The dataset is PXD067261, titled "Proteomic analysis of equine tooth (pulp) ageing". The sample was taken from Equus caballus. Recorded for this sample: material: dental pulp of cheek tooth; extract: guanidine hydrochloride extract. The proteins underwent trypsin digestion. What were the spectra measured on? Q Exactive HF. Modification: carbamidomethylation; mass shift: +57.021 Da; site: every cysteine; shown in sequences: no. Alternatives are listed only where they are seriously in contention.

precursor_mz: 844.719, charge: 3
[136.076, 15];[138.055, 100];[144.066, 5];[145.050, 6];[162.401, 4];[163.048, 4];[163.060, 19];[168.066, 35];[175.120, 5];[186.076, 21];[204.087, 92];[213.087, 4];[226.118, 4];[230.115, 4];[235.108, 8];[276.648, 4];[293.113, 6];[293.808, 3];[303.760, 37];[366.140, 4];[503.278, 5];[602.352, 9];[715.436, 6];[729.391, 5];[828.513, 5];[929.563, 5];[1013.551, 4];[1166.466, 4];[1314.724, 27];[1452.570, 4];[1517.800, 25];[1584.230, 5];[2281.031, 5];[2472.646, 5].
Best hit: GVN[Glycan:HexNAc2Hex5]DTLLVNELK with an M+1 precursor (90%)
Modifications: an N-glycan of composition HexNAc2Hex5 on N3
Molecular formula: C103H175N17O55
Share of listed intensity explained: 68%
Cleavages seen: 5 of 11
Protein: Periostin (POSTN, F6Y0G5)
Species: Equus caballus
What each peak is: ox HexNAc fragment at 138.055, ox HexNAc fragment at 144.066, ox HexNAc-2H2O at 168.066, ox HexNAc-H2O at 186.076, ox HexNAc at 204.087, ox HexHexNAc at 366.140, y4 at 503.278, y5 at 602.352, y6 at 715.436, y7 at 828.513, y8 at 929.563, Y0 at 1314.724, Y1 at 1517.800